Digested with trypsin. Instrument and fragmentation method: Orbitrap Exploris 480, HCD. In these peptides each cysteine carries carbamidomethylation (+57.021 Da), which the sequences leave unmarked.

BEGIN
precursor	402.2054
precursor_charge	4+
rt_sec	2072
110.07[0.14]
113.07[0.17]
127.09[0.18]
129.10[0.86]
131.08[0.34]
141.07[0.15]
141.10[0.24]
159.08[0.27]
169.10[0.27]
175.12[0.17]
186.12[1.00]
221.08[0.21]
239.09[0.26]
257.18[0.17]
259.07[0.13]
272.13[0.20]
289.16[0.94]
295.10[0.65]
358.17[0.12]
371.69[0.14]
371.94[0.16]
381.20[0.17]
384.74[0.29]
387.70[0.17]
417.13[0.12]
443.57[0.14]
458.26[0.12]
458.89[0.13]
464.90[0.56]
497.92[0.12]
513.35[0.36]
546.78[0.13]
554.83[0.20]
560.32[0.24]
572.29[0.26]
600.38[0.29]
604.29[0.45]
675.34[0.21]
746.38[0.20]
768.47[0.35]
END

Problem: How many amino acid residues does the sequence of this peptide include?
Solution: Number of residues: 15.

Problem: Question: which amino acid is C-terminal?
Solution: Arginine, written R.

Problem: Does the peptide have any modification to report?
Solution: Yes: oxidation on M7.

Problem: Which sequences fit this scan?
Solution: NVGKDAM[Oxidation]KADGTINR
Confidence in the match: 99%

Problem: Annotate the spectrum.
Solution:
175.12	y1
289.16	y2
560.32	y5
675.34	y6
746.38	y7
546.78	y10^2+
604.29	y11^2+
464.90	y13^3+
497.92	y14^3+
272.13	y2-NH3
572.29	y11-CH4SO^2+
186.12	a2

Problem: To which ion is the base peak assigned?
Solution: The identity of the m/z 186.12 peak is a2: the first 2 residues (NV), charge 1+, minus CO.

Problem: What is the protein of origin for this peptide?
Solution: Protein FixA (BT_1804, Q8A6S2, Bacteroides thetaiotaomicron), residues 17 to 31 (not unique: other genes encoding it, 12).

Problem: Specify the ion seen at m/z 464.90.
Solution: m/z 464.90, ion y13^3+, the last 13 residues (GKDAMKADGTINR), charge 3+.

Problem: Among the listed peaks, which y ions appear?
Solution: y1, y2, y5, y6, y7, y10, y11, y13 and y14.